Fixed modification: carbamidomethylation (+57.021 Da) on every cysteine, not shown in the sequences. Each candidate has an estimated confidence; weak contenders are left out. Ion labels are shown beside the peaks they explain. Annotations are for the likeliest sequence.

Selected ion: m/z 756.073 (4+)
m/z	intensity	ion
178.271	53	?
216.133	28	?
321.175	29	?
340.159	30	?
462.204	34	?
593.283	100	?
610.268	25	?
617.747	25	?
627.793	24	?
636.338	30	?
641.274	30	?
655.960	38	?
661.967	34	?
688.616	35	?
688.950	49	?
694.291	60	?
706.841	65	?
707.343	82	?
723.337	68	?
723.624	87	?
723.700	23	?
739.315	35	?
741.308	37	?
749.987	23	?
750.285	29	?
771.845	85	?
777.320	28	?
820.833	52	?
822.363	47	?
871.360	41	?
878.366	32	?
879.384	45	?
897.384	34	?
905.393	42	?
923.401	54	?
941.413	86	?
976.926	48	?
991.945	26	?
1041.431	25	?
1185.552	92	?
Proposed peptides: not identified

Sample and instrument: Organisms in this study: Saccharomyces cerevisiae and Homo sapiens. Spectra from Orbitrap Fusion Lumos.